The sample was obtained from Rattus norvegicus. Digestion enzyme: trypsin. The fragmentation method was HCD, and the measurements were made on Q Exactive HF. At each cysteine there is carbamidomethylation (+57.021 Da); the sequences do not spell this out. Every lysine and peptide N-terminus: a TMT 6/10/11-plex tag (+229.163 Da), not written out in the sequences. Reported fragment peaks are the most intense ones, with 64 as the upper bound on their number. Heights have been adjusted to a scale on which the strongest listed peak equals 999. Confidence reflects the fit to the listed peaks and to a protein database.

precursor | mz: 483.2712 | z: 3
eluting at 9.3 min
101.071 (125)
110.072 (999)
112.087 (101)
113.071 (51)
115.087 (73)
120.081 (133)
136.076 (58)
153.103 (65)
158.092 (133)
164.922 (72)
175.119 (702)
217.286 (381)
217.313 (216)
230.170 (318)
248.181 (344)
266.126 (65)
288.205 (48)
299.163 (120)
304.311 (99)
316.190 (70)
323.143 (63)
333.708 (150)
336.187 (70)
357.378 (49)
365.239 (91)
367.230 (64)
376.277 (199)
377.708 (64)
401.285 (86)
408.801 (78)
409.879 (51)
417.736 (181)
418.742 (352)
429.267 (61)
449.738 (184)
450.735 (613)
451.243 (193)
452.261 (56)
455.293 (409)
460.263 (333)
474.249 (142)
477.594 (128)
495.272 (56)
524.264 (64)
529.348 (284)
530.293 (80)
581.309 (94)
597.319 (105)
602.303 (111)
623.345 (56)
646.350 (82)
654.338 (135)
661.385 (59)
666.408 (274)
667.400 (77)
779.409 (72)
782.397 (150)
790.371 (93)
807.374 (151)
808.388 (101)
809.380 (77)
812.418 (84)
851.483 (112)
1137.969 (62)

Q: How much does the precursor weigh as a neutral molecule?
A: The expression (m/z − 1.00728) × 3 evaluates to 1446.792 Da.

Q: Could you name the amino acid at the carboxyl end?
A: It is arginine (R).

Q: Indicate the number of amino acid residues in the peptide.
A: The peptide is 10 residues long.

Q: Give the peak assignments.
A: 101.071 is imm Q | 110.072 is imm H | 112.087 is imm R-17 | 158.092 is y1-17 | 175.119 is y1 | 230.170 is cleaved tag | 288.205 is y2 | 299.163 is b3^2 | 333.708 is y5^2 | 401.285 is y3 | 417.736 is y7-17^2 | 460.263 is b2 | 477.594 is parent-17^3 | 524.264 is b7^2 | 529.348 is y4 | 597.319 is b3 | 654.338 is b4 | 666.408 is y5 | 782.397 is b5 | 851.483 is y7

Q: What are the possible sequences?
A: TEHGQHQLLR
Est. probability: 99%

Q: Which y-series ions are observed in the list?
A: y1, y2, y3, y4, y5 and y7.